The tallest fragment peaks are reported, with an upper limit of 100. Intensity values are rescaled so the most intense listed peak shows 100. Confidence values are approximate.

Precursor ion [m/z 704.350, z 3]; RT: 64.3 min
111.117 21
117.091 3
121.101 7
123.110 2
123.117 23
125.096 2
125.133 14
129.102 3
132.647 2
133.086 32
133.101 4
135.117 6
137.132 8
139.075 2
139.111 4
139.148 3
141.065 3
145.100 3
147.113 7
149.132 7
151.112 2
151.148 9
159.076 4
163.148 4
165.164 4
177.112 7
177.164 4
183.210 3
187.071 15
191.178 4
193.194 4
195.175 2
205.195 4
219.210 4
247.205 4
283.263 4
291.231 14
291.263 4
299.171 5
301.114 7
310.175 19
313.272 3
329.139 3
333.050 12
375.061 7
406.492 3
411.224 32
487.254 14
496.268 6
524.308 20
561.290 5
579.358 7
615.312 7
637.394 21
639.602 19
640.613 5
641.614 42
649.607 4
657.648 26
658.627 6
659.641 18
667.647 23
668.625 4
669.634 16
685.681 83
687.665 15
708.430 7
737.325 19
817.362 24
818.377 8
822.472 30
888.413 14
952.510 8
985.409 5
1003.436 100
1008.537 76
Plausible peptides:
1. FPLEGASDADVGENALLTYK picked at isotope +1 90%
PTMs: none | Elemental formula: C94H144N22O33 | Explained intensity: 37% | Cleavages seen: 12 of 19 | From protein: Protocadherin alpha-10 (PCDHA10, Q9Y5I2) | Taxon: Homo sapiens | Order not fixed by the main ion series: F1-E4, G5-A6, S7-A9, G12-E13
Fragment matches: 129.102 y1-18, 147.113 y1, 299.171 internal NAL, 301.114 internal GEN, 310.175 y2, 411.224 y3, 487.254 b4, 524.308 y4, 615.312 b6, 637.394 y5, 708.430 y6, 822.472 y7, 888.413 b9, 1003.436 b10, 1008.537 y9

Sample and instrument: Species of origin: Homo sapiens. The proteins underwent trypsin digestion. Fragment ions were generated by HCD.